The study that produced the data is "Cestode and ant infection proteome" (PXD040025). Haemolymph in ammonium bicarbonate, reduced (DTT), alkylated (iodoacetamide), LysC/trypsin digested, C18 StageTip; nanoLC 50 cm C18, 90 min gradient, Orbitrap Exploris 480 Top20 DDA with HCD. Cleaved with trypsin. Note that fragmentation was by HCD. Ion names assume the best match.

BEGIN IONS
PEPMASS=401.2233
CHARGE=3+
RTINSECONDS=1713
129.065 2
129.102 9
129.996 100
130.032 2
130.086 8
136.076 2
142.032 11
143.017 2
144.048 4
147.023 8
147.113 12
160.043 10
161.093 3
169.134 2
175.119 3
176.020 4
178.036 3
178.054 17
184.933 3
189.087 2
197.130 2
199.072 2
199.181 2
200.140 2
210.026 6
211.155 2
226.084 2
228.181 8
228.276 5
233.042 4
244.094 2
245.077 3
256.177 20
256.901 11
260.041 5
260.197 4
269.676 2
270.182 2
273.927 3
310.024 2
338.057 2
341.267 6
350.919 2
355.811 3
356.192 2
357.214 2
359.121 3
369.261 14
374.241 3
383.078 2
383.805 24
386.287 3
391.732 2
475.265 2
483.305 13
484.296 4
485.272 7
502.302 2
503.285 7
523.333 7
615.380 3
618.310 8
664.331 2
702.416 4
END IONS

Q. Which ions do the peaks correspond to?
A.
* 147.113 = y1
* 260.197 = y2
* 374.241 = y3
* 503.285 = y4
* 618.310 = y5
* 256.177 = b2
* 369.261 = b3
* 483.305 = b4
* 129.102 = y1-18
* 130.086 = y1-17
* 357.214 = y3-17
* 485.272 = y4-18
* 228.181 = a2
* 341.267 = a3
* 359.121 = DEN internal

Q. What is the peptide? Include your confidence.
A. RVLNTDENIK
Estimated confidence: 99%

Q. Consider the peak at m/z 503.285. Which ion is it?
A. The peak at m/z 503.285 is assigned to y4, which represents the last 4 residues (ENIK), charge 1+.

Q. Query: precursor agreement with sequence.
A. The m/z should be 401.2227 in theory, so the error is +1.5 ppm.